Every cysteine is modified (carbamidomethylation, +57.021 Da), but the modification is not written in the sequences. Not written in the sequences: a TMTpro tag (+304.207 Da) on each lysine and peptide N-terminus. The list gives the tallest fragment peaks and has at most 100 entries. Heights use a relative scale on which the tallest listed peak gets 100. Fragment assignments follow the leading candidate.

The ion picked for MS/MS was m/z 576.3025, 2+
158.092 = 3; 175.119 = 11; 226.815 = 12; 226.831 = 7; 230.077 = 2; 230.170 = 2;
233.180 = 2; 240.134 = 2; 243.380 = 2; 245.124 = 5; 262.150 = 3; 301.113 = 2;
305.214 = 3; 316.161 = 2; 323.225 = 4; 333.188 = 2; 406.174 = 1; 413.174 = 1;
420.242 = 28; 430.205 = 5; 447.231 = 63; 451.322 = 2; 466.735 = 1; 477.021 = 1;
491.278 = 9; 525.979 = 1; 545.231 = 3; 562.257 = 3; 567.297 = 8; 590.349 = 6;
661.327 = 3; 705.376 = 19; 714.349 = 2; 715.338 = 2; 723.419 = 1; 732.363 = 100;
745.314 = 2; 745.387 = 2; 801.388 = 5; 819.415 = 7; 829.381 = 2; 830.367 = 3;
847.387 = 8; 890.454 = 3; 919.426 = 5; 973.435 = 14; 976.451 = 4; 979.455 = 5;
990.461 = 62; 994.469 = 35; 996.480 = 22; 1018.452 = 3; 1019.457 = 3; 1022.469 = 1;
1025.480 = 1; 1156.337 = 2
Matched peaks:
y1 +R 175.119
y2 +S 262.150
y3 +A 333.188
y4 +N 447.231
y5 +D 562.257
y6 +V 661.327
y7 +A 732.363
b1 +N[Deamidated] 420.242
b2 +A 491.278
b3 +V 590.349
b4 +D 705.376
b5 +N 819.415
b6 +A 890.454
y1-NH3 158.092
y2-NH3 245.124
y3-NH3 316.161
y4-NH3 430.205
y5-NH3 545.231
y7-H2O 714.349
y7-NH3 715.338
prec-H2O++ 567.297
DN internal 230.077
DNA internal 301.113
whole tag 305.214
Peptide call: N[Deamidated]AVDNASR
Est. probability: 99%
PTMs: deamidation on N1
Molecular formula: C40[13C]7H79N13[15N]2O18
Calculated monoisotopic mass: 1150.5903 Da
Error: +0.1 ppm
Intensity explained: 57%
Residues the ladder does not order: none

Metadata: Proteolysis: trypsin. These spectra were measured on Orbitrap Fusion Lumos.